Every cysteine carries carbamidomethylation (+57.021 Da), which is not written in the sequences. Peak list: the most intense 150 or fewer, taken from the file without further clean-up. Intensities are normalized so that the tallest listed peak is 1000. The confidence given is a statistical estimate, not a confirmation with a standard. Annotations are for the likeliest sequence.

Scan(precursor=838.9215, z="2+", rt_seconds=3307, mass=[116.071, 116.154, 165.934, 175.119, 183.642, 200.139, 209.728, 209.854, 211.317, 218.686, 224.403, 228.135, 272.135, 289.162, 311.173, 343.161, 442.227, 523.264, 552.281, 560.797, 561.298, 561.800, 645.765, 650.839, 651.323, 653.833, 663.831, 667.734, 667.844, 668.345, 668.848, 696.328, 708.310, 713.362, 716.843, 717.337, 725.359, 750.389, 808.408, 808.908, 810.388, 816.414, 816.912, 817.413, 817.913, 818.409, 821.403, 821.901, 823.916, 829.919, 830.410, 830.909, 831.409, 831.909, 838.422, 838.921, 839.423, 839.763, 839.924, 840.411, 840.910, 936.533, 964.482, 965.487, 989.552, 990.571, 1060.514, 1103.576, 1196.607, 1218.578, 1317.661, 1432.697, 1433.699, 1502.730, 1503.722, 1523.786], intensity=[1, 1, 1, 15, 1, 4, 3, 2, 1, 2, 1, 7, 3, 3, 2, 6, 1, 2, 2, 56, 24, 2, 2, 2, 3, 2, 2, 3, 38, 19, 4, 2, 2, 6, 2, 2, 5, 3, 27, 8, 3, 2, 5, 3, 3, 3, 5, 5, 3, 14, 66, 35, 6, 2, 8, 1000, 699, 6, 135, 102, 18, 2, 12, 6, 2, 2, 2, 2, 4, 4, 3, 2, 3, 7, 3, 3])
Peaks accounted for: 175.119 is y1 +R, 289.162 is y2 +N, 964.482 is y8, 560.797 is y9^2 +R, 667.844 is y11^2 +VD, 725.359 is y12^2 +D, 228.135 is b2 +NL, 343.161 is b3 +D, 442.227 is b4 +V, 713.362 is b6 +DR, 1060.514 is b9 +PSY, 1502.730 is b13, 272.135 is y2-NH3, 552.281 is y9-NH3^2, 1218.578 is y10-NH3, 1317.661 is y11-NH3, 1432.697 is y12-NH3, 716.843 is y12-NH3^2, 696.328 is b6-NH3, 200.139 is a2, 829.919 is precursor-H2O^2, 830.410 is precursor-NH3^2, 838.921 is precursor^2, 561.298 is y9^2 M+1, 561.800 is y9^2 M+2, 668.345 is y11^2 M+1, 668.848 is y11^2 M+2, 830.909 is precursor-NH3^2 M+1, 831.409 is precursor-NH3^2 M+2, 831.909 is precursor-NH3^2 M+3, 839.423 is precursor^2 M+1, 839.924 is precursor^2 M+2, 965.487 is y8 M+1, 1433.699 is y12-NH3 M+1, 1503.722 is b13 M+1
Hits: {"NLDVDRPSYTNLNR": "99%"}
Mass error: +0.4 ppm; Intensity explained: 90%; Cleavages seen: 8 of 13; Order not shown by the fragments: N1-L2, P7-Y9, T10-L12

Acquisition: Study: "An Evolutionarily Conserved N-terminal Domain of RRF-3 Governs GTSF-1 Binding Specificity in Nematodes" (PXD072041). The study's record names Caenorhabditis briggsae and Pristionchus pacificus. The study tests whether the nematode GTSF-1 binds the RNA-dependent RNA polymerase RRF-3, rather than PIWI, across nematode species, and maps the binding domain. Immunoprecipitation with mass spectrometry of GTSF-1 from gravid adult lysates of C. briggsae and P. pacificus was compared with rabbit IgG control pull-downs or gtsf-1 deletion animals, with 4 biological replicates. Gravid adult lysate immunoprecipitation; short SDS-PAGE run, in-gel trypsin digestion, StageTip desalting; nano-LC C18 94 min gradient on Q Exactive Plus, top 10 data-dependent acquisition, label-free quantification with MaxQuant. The sample: material: whole animals (gravid adults); genotype: wild type; treatment: IgG control (rabbit IgG); time: adult; extract: immunoprecipitation. Digestion of the proteins employed trypsin. Fragment spectra were generated by HCD and measured on Q Exactive Plus.